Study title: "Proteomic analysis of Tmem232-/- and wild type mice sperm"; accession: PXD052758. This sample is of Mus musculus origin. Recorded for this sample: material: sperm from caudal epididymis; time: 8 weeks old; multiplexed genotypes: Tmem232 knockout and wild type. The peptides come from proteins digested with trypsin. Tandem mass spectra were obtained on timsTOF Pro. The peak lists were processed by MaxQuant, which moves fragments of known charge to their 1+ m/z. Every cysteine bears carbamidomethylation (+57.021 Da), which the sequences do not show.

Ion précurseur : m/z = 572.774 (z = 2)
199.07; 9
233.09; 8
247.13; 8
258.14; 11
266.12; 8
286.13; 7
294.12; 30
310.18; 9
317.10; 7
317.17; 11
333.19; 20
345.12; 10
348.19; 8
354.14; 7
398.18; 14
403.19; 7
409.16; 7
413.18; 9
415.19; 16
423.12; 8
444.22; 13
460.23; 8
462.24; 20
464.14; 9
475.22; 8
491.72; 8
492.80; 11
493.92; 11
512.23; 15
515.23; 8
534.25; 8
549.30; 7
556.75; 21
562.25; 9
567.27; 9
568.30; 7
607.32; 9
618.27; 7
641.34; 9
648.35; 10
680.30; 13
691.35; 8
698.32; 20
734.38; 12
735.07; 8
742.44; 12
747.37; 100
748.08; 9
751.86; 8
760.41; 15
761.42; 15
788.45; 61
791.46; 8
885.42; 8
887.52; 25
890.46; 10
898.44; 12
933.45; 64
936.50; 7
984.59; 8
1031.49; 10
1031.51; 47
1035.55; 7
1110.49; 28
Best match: NPWGEVEWK - confident
Theoretical neutral mass: 1143.5349 Da
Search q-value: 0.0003
Interpreted peaks: 333.19: y2, 398.18: b3, 415.19: int GEVE, 444.22: y3-H2O, 462.24: y3, 698.32: int PWGEVE, 747.37: y6, 933.45: y7